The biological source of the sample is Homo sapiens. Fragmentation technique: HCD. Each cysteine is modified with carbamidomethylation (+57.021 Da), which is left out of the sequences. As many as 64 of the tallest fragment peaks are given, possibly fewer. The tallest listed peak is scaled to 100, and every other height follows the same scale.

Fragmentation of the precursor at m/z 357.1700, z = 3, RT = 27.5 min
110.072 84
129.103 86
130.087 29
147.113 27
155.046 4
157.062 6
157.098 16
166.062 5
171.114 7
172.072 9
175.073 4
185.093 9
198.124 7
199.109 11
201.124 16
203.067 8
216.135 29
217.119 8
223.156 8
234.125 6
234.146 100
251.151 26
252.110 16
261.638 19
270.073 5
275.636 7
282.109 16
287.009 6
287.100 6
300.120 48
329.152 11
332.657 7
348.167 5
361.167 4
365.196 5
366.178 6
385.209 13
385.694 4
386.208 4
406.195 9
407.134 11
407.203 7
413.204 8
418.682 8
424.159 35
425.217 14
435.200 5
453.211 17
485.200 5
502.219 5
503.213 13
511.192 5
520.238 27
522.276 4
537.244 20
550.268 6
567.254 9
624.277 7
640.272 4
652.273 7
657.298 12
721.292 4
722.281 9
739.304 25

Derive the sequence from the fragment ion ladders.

For precursor m/z 357.1700 and charge 3+: neutral mass 1068.488 Da.

Start at 19.018 (water plus a proton) and follow the y series from the C-terminus:
y1 147.113: +128.095 = K
y2 234.146: +87.033 = S
y4 406.195: +172.049 = possibly D + G
y5 520.238: +114.043 = N
y6 657.298: +137.060 = H
Whole peptide (MH+) minus the last y ion: 412.20 = an unread stretch

Reading the b ions from the N-terminus, with a proton (1.007) as the start:
b2 185.093: +184.086 = possibly P + S
b3 300.120: +115.027 = D
b4 413.204: +113.084 = L/I
b5 550.268: +137.064 = H

Sequence with mass gaps: [gap 184.086]DLHN[gap 172.049]SK. Read L as L or I.

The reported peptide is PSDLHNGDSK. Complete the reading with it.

184.086: PS, 184.085 by calculation
172.049: GD, 172.048 by calculation
Whole peptide: calculated 1068.484 Da, measured 1068.488.

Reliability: near certain, 99%
Matched peaks: 234.146 is y2, 129.103 is y1-H2O, 110.072 is immonium H, 300.120 is b3, 424.159 is internal-HNGD, 216.135 is y2-H2O, 130.087 is y1-NH3, 147.113 is y1, 520.238 is y5, 251.151 is internal-LH, 453.211 is internal-SDLH, 157.098 is a2, 252.110 is y5-NH3^2, 282.109 is b3-H2O, 385.209 is a4, 503.213 is y5-NH3, 657.298 is y6, 329.152 is y6^2, 406.195 is y4, 185.093 is b2, 172.072 is internal-NG, 217.119 is y2-NH3, 413.204 is b4, 223.156 is internal-LH-CO, 418.682 is b8^2, 203.067 is internal-SD, 275.636 is b5^2, 332.657 is b6^2, 366.178 is internal-DLH, 287.100 is internal-NGD, 550.268 is b5, 365.196 is internal-LHN, 361.167 is b7^2, 175.073 is internal-SD-CO, 385.694 is y7^2, 640.272 is y6-NH3